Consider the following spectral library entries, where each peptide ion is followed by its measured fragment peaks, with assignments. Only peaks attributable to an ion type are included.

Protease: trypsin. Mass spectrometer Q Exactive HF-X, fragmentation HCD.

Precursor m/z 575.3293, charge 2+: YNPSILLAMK
104.055: 113 = immonium M, 129.104: 120 = y1-H2O+, 130.088: 41 = y1-NH3+, 136.078: 999 = immonium Y, 147.115: 113 = y1+, 157.099: 40 = int(PS-CO), 157.136: 51 = int(LA-CO), 167.084: 59 = int(PS-H2O), 185.094: 100 = int(PS), 185.131: 39 = int(LA)
201.127: 44 = int(SI), 250.122: 103 = a2+, 261.090: 213 = b2-NH3+, 278.118: 285 = b2+, 278.156: 52 = y2+, 280.169: 65 = int(PSI-H2O), 298.180: 70 = int(PSI), 298.217: 32 = int(LLA), 349.195: 117 = y3+, 436.773: 414 = y8++
462.280: 114 = y4+, 524.350: 41 = int(PSILL), 595.393: 109 = int(PSILLA), 688.453: 103 = y6+, 775.485: 201 = y7+, 872.539: 632 = y8+
Confidence: very high

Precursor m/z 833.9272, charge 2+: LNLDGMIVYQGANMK
136.077: 294 = immonium Y, 200.142: 182 = a2+, 228.137: 999 = b2+, 520.262: 315 = y5+, 648.321: 171 = y6+, 811.387: 572 = y7+, 910.456: 651 = y8+, 1023.540: 421 = y9+, 1326.638: 256 = y12+
Confidence: very high

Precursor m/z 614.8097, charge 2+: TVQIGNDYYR
101.073: 334 = immonium Q, 136.077: 308 = immonium Y, 173.131: 999 = a2+, 175.121: 374 = y1+, 201.126: 343 = b2+, 329.186: 314 = b3+, 338.187: 95 = y2+, 501.251: 210 = y3+, 505.744: 435 = y8-H2O++, 730.321: 76 = y5+
787.347: 672 = y6+, 900.431: 452 = y7+, 1011.467: 173 = y8-NH3+, 1028.491: 397 = y8+
Confidence: very high